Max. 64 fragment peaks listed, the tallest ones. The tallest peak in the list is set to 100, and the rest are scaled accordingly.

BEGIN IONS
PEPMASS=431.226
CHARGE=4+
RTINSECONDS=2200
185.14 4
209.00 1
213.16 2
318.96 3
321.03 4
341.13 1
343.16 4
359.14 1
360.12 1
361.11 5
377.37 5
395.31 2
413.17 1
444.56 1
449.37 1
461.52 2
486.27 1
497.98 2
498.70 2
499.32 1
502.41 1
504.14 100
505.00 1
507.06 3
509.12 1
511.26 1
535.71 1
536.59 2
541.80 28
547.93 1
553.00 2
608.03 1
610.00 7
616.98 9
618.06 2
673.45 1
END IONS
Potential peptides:
1) VIYKDSERPSGISDR | high
Modifications: none | Chemical formula: C73H120N22O26 | Theoretical neutral mass: 1720.8744 Da | Protein: Ig-like domain-containing protein (A0AAA9SGJ8) | Protein positions: 46-60 | Protein's organism: Bos taurus | Observed mass: 1720.875 Da | Stretches of unproven order: Y3-K4, D5-G11, S13-R15
Fragment ions: 185.14: a2, 213.16: b2, 377.37: y3, 504.14: y13(3+) or b4, 541.80: y14(3+), 610.00: y11(2+), 616.98: b11(2+)

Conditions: The origin of the sample is Bos taurus. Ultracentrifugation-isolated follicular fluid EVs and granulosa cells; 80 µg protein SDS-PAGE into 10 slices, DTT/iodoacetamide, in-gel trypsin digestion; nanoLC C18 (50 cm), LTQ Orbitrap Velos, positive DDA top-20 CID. The sample: material: follicular fluid extracellular vesicles; setting: small antral follicles 3-6 mm; extract: SDS-PAGE 10 bands, in-gel trypsin digest. The digesting enzyme was trypsin. MS used: LTQ Orbitrap Velos. Fragment masses are of low resolution, good to about 0.5 m/z.